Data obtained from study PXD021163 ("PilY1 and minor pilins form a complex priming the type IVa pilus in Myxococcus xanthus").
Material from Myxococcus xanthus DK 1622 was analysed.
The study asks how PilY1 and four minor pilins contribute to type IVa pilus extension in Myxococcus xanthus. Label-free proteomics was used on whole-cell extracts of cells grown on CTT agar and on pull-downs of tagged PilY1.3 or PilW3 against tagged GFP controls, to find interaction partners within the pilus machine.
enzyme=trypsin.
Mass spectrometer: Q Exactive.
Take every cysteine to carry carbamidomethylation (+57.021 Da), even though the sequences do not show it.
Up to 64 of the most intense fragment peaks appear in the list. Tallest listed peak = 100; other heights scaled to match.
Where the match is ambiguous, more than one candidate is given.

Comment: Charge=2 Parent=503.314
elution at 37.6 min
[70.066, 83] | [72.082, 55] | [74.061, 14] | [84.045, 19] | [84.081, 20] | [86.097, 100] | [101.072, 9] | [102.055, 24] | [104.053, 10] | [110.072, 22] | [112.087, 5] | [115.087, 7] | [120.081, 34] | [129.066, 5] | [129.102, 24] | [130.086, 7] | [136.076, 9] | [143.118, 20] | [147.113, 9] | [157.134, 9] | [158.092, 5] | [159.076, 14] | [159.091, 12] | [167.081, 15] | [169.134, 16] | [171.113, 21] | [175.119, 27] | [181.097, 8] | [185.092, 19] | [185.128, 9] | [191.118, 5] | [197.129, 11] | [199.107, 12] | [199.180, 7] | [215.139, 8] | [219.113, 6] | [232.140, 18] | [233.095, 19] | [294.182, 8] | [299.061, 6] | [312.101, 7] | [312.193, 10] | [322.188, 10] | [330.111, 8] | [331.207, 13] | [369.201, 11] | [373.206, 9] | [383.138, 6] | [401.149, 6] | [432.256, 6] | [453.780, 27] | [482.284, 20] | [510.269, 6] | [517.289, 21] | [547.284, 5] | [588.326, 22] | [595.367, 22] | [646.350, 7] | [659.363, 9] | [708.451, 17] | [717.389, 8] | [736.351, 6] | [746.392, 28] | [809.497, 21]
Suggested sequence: VPTLIIHGR [99%]
Modifications: none
Calculated mass: 1004.6131 Da
Intensity explained: 52%
Cleavages seen: 8 of 8
Protein: Esterase (MXAN_7013, Q1CWU7)
Residues: 169-177
Taxon: Myxococcus xanthus
Observed mass: 1004.613 Da
Order taken from the database: none
Peak assignments: y(1) +R = 175.119, y(2) +G = 232.140, y(3) +H = 369.201, y(4) +I = 482.284, y(5) +I = 595.367, y(6) +L = 708.451, y(7) +T = 809.497, y(8)(2+) +P = 453.780, b(2) +VP = 197.129, y(1)-NH3 = 158.092, a(2) = 169.134, int. PT-CO = 171.113, int. PT-H2O = 181.097, int. PT = 199.107, int. TL = 215.139, int. PTL-H2O = 294.182, int. PTL = 312.193, imm. P = 70.066, imm. V = 72.082, imm. T = 74.061, imm. L/I = 86.097, imm. H = 110.072, imm. R-NH3 = 112.087
Likely also present: EMSAAWVGR, 2+, precursor 503.74. Ions: y(3) = 331.207, y(4) = 517.289, y(5) = 588.326, y(6) = 659.363, y(7) = 746.392